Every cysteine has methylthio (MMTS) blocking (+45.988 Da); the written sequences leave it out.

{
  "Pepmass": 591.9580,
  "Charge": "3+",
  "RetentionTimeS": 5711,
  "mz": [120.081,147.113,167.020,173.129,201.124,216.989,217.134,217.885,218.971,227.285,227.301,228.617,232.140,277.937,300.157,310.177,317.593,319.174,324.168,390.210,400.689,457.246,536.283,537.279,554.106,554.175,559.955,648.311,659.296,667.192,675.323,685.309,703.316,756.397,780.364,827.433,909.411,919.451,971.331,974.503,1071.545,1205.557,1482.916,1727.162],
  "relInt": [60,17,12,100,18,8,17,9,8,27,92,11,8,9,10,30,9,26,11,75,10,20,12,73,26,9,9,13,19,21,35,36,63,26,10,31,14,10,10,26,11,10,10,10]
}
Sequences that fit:
  DRWGSTPFADAIFYK, probability 0.99
Mods: none | Formula: C84H116N20O23 | Theoretical neutral mass: 1772.8522 Da | Mass error: -0.0 ppm | Backbone bonds with an ion: 7 of 14 | Measured neutral mass: 1772.852 Da
Peak assignments:
b6 703.316
imm(F) 120.081
b6-H2O 685.309
a6 675.323
y7 827.433
y2 310.177
y8 974.503
y6 756.397
y3 457.246
y1 147.113
y9^2+ 536.283
y9 1071.545
b7^2+ 400.689
internal DAI 300.157

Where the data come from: Derived from Arabidopsis thaliana. Experimental condition: strain: Col-0; material: seedlings, 7-day-old; extract: streptavidin pull-down of biotinylated proteins, on-bead trypsin digest. Proteins were digested with trypsin. Instrument: Orbitrap Exploris 480 (fragmentation by HCD).